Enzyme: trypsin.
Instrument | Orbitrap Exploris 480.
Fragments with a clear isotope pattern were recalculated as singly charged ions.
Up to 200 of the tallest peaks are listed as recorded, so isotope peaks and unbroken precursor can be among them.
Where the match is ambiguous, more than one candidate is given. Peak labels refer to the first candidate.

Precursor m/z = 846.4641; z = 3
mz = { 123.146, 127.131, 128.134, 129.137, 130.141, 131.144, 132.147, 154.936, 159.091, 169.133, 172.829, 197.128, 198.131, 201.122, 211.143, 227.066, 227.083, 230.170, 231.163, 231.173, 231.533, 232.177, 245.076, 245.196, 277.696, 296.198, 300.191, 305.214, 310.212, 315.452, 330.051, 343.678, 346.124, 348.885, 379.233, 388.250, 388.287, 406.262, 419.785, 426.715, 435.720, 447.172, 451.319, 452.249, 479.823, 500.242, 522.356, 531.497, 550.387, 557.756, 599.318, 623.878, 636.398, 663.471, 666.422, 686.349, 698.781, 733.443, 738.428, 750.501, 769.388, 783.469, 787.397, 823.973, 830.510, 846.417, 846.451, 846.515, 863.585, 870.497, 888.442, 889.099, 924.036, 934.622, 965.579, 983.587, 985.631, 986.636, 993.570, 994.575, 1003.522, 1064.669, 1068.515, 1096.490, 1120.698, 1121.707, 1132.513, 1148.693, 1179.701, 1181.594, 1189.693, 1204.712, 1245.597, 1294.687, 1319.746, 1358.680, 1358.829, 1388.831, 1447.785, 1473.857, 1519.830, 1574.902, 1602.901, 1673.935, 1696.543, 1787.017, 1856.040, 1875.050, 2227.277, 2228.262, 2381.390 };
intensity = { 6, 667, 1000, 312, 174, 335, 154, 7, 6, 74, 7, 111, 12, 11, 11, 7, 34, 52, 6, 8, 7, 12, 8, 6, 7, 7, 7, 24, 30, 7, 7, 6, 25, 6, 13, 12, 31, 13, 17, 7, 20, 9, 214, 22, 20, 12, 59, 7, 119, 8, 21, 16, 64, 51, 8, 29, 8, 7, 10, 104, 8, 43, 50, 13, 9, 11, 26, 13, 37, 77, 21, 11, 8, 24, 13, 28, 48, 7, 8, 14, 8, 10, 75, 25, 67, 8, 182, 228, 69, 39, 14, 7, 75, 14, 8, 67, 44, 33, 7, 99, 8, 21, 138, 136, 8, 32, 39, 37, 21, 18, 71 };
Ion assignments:
m/z 128.134: tag reporter
m/z 127.131: tag reporter
m/z 131.144: tag reporter
m/z 129.137: tag reporter
m/z 451.319: y1
m/z 1132.513: b7
m/z 130.141: tag reporter
m/z 132.147: tag reporter
m/z 870.497: y5
m/z 1068.515: b7-CH4SO
m/z 1245.597: b8
m/z 1179.701: y8
m/z 1358.680: b9
m/z 636.398: y3
m/z 522.356: y2
m/z 787.397: b4
m/z 783.469: y4
m/z 1181.594: b8-CH4SO
m/z 310.212: int(LPV)
m/z 686.349: b3
m/z 983.587: y6
m/z 346.124: int(TED)
m/z 305.214: cleaved tag
m/z 452.249: b1
m/z 888.442: b5
m/z 599.318: b2
m/z 1294.687: b9-CH4SO
m/z 965.579: y6-H2O
m/z 447.172: int(TTED)
m/z 769.388: b4-H2O
m/z 300.191: int(VIS)
Putative IDs:
#1 [+304.2071]-M[+15.9949]FSTTEDLLPVISFNAK[+304.2071]: 0.99
Matched intensity: 64%
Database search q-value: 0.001